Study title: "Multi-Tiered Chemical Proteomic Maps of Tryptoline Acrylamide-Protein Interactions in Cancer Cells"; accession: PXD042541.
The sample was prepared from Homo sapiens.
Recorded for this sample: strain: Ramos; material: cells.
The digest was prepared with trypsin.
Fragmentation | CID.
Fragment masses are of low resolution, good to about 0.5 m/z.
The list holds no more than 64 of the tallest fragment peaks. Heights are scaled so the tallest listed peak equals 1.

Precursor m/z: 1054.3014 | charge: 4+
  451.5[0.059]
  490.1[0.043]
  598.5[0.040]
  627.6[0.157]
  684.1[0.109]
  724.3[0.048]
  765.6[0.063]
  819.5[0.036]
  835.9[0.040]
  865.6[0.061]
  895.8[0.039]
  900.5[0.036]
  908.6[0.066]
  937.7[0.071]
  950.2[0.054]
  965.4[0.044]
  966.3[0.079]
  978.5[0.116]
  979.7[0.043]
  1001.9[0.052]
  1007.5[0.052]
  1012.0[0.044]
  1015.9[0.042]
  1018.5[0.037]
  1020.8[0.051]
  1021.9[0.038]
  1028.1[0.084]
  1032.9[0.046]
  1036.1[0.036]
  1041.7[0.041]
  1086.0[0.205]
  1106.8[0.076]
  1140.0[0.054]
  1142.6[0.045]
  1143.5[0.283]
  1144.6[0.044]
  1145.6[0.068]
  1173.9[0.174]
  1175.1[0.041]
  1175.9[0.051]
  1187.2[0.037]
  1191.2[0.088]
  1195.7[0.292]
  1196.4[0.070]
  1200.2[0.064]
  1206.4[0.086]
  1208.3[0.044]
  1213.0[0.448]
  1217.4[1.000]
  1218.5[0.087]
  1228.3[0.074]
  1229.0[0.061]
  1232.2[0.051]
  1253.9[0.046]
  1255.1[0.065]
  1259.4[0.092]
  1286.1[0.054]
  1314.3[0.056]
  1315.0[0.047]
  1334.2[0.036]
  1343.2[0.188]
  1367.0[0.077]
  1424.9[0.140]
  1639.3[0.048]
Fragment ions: no assignments
Potential peptides: unidentified
Observed mass: 4213.176 Da